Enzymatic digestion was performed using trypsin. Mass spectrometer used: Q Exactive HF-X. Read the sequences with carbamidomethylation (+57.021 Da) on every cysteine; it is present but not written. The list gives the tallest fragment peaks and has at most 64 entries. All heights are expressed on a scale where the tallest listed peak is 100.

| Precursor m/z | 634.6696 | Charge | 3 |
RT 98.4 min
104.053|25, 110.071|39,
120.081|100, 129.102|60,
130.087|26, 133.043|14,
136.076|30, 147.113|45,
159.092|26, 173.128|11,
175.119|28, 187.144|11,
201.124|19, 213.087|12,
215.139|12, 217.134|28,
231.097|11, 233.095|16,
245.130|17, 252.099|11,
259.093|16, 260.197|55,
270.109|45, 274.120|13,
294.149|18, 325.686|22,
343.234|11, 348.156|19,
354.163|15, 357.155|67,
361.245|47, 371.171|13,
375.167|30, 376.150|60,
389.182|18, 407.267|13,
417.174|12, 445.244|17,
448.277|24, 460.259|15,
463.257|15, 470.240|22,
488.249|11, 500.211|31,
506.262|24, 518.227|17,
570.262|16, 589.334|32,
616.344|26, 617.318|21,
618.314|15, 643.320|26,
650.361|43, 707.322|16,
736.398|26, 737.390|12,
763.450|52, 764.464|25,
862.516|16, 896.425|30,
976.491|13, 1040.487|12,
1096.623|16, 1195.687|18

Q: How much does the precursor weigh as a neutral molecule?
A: Using (m/z − 1.00728) × 3, the mass is 1900.987 Da.

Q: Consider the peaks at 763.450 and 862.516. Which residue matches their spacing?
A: The residue mass of valine (V) is 99.068, which matches the gap of 99.066.

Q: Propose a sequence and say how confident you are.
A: APIRPDIVSFVHFEM[+15.9949]K
ID confidence: very strong, 99%
Lower-ranked matches: none

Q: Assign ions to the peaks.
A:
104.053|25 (immonium M), 110.071|39 (immonium H),
120.081|100 (immonium F), 129.102|60 (y(1)-H2O),
130.087|26 (y(1)-NH3), 133.043|14 (?),
136.076|30 (?), 147.113|45 (y(1)),
159.092|26 (?), 173.128|11 (?),
175.119|28 (?), 187.144|11 (?),
201.124|19 (?), 213.087|12 (?),
215.139|12 (?), 217.134|28 (?),
231.097|11 (?), 233.095|16 (?),
245.130|17 (?), 252.099|11 (?),
259.093|16 (?), 260.197|55 (?),
270.109|45 (?), 274.120|13 (?),
294.149|18 (y(2)), 325.686|22 (b(6)(2+)),
343.234|11 (?), 348.156|19 (?),
354.163|15 (y(5)(2+)), 357.155|67 (?),
361.245|47 (?), 371.171|13 (?),
375.167|30 (?), 376.150|60 (?),
389.182|18 (?), 407.267|13 (?),
417.174|12 (?), 445.244|17 (?),
448.277|24 (?), 460.259|15 (?),
463.257|15 (?), 470.240|22 (?),
488.249|11 (?), 500.211|31 (?),
506.262|24 (y(4)-CH4SO), 518.227|17 (?),
570.262|16 (y(4)), 589.334|32 (b(11)-H2O(2+)),
616.344|26 (?), 617.318|21 (?),
618.314|15 (y(10)-NH3(2+)), 643.320|26 (y(5)-CH4SO),
650.361|43 (b(6)), 707.322|16 (y(5)),
736.398|26 (?), 737.390|12 (?),
763.450|52 (b(7)), 764.464|25 (?),
862.516|16 (b(8)), 896.425|30 (?),
976.491|13 (y(8)-CH4SO), 1040.487|12 (y(8)),
1096.623|16 (b(10)), 1195.687|18 (b(11))